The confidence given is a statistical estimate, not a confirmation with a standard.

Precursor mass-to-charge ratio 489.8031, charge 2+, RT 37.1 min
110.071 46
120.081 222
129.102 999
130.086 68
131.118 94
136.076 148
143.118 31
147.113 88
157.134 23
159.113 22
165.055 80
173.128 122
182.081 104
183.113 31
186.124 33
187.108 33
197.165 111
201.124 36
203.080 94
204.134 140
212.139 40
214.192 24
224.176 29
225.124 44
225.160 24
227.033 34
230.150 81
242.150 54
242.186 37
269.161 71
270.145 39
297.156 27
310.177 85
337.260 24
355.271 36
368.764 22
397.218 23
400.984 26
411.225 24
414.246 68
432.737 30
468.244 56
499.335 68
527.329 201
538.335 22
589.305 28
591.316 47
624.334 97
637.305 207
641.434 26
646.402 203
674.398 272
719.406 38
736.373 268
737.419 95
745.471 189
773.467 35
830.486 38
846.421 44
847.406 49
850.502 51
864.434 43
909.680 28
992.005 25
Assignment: KLLGVGTKY (0.99)
Molecular formula: C46H79N11O12
Share of listed intensity explained: 16%
Cleavages seen: 7 of 8
Protein: Guanylate-binding protein 4 (GBP4, Q96PP9)
Residues: 627-635
Species: Homo sapiens
Annotation:
110.071 46 unknown
120.081 222 unknown
129.102 999 unknown
130.086 68 unknown
131.118 94 unknown
136.076 148 immonium Y
143.118 31 unknown
147.113 88 unknown
157.134 23 unknown
159.113 22 unknown
165.055 80 unknown
173.128 122 unknown
182.081 104 y1
183.113 31 unknown
186.124 33 unknown
187.108 33 unknown
197.165 111 unknown
201.124 36 unknown
203.080 94 unknown
204.134 140 unknown
212.139 40 unknown
214.192 24 a2
224.176 29 b2-H2O
225.124 44 unknown
225.160 24 b2-NH3
227.033 34 unknown
230.150 81 unknown
242.150 54 unknown
242.186 37 b2
269.161 71 unknown
270.145 39 unknown
297.156 27 unknown
310.177 85 y2
337.260 24 b3-H2O
355.271 36 b3
368.764 22 unknown
397.218 23 unknown
400.984 26 unknown
411.225 24 y3
414.246 68 unknown
432.737 30 unknown
468.244 56 y4
499.335 68 unknown
527.329 201 unknown
538.335 22 unknown
589.305 28 unknown
591.316 47 unknown
624.334 97 y6
637.305 207 unknown
641.434 26 unknown
646.402 203 unknown
674.398 272 unknown
719.406 38 y7-H2O
736.373 268 unknown
737.419 95 y7
745.471 189 unknown
773.467 35 unknown
830.486 38 unknown
846.421 44 unknown
847.406 49 unknown
850.502 51 y8
864.434 43 unknown
909.680 28 unknown
992.005 25 unknown

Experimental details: This sample is of Homo sapiens origin. The workflow contained no protease digestion step. The instrument was orbitrap.